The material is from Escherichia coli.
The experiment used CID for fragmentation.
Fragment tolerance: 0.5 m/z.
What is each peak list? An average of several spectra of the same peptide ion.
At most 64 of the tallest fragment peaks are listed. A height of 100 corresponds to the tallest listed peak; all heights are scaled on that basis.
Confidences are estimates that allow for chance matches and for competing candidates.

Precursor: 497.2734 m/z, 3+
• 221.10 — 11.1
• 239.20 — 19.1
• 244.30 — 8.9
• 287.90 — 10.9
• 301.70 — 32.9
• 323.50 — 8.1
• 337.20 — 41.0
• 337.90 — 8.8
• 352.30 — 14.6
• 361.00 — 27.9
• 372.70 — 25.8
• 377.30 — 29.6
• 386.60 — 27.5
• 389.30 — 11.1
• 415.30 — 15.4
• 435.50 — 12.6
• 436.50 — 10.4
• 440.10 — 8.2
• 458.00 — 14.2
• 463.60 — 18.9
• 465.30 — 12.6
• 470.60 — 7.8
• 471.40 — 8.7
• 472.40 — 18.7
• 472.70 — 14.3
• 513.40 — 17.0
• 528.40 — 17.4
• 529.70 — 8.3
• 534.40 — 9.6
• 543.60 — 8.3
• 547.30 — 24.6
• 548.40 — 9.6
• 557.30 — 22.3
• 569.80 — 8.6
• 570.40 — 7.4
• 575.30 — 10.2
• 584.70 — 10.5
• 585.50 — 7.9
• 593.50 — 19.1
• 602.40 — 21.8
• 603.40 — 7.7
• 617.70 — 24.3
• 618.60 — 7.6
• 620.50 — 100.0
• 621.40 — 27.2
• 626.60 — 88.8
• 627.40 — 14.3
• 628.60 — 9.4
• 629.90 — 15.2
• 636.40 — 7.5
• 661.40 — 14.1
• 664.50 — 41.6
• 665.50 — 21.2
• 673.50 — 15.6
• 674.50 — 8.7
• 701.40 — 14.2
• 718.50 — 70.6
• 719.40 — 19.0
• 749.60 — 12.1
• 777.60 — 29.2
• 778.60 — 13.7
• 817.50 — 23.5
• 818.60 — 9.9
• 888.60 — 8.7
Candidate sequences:
1. THLLHAVGNGIMAR [confident]
Modified residues: none
Matched intensity: 45%
Bonds covered: 9 of 13
Protein match: Chromosomal replication initiator protein DnaA (dnaA, P03004)
Position in protein: 179-192
Organism: Escherichia coli
Order taken from the database: T1-H2, G10-I11, M12-R14
Assignments: 377.30 [y3+ +MAR], 547.30 [y5+ +GI], 661.40 [y6+ +N], 718.50 [y7+ +G], 817.50 [y8+ +V], 888.60 [y9+ +A], 513.40 [y10++ +H], 569.80 [y11++ +L], 626.60 [y12++ +L], 239.20 [b2+ +TH], 352.30 [b3+ +L], 465.30 [b4+ +L], 602.40 [b5+ +H], 301.70 [b5++], 673.50 [b6+ +A], 337.20 [b6++], 415.30 [b8++ +VG], 557.30 [b11++ +NGI], 472.40 [b9++ or y4-H2O+], 548.40 [y5+ isotope], 603.40 [b5+ isotope], 674.50 [b6+ isotope], 719.40 [y7+ isotope], 818.60 [y8+ isotope]